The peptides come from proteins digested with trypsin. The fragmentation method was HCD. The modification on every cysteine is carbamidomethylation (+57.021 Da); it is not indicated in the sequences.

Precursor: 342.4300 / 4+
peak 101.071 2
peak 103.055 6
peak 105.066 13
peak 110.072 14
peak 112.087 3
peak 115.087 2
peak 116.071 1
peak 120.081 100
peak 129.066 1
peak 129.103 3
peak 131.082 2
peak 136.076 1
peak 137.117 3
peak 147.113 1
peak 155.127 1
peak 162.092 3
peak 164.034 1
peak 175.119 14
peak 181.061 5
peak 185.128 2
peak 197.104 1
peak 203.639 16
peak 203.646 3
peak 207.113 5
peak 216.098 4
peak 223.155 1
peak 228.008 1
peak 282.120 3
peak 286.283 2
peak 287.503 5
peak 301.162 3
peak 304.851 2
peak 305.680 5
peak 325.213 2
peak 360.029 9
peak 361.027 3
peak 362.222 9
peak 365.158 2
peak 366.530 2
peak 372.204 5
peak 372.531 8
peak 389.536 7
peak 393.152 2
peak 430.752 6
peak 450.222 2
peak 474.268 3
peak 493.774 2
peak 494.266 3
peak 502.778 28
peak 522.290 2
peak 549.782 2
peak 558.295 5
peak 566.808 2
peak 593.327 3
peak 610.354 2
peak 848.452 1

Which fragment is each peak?
  120.081 imm F
  502.778 y9(2+)
  175.119 y1
  110.072 imm H
  362.222 y6(2+)
  430.752 y7(2+)
  305.680 y5(2+)
  287.503 y7(3+)
  207.113 a2
  558.295 y10-17(2+)
  216.098 internal SQ
  112.087 imm R-17
  593.327 y5-17
  282.120 internal GSH
  474.268 y8(2+)
  494.266 y9-17(2+)
  185.128 internal LA
  493.774 y9-18(2+)
  450.222 b9(2+)
  610.354 y5
  566.808 y10(2+)
  101.071 imm Q
  522.290 y4-17

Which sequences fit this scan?
FSQGSHLAAHRR
Chance of being right: 90%

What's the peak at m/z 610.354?
m/z 610.354 represents y5, namely the last 5 residues (AAHRR), charge 1+.

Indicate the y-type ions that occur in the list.
y1, y5, y6, y7, y8, y9 and y10.